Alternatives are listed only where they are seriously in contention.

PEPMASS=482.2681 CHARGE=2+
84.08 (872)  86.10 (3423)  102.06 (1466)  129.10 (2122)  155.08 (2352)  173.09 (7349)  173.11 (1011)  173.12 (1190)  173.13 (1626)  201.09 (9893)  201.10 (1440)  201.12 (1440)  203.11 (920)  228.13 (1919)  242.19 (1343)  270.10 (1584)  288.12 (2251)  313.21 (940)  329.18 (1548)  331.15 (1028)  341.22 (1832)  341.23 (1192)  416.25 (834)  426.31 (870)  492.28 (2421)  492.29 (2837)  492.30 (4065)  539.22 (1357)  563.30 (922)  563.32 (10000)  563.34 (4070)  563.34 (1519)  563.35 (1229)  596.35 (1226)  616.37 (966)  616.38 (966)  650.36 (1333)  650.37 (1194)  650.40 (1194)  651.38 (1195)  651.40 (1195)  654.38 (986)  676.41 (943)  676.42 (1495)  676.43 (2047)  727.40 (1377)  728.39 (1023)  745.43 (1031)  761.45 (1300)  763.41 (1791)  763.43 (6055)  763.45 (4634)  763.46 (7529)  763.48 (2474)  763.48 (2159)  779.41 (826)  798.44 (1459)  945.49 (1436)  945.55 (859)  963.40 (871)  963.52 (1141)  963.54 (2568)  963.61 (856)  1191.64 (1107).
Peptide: AESIAGLRF
Reliability: 0.95
Modified residues: none; Chemical formula: C43H70N12O13; Mass error: +3.2 ppm; Explained intensity: 33%; Backbone bonds with an ion: 5 of 8; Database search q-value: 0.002; Protein: Katanin-interacting protein (KATNIP, O60303); Position in protein: 1304-1312; Species: Homo sapiens; Precursor neutral mass: 962.522 Da
Ion assignments: y_4 = 492.29, y_5 = 563.34, y_6 = 676.42, y_7 = 763.45, b_2 = 201.09, b_3 = 288.12, b_8 = 798.44, y_7-H2O = 745.43, b_3-H2O = 270.10, a_2 = 173.09, p = 963.52, internal SIAG = 329.18, immonium L/I = 86.10, immonium E = 102.06

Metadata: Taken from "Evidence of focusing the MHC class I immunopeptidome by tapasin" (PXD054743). The sample under study is from Homo sapiens. Experimental condition: strain: LCL 721.220; material: B-lymphoblast cell line; genotype: HLA-B*44:05 W147A mutant with tapasin; extract: MHC class I immunoaffinity purified peptides, acid eluted; fraction: 3. Undigested sample; no protease applied. MS used: TripleTOF 5600.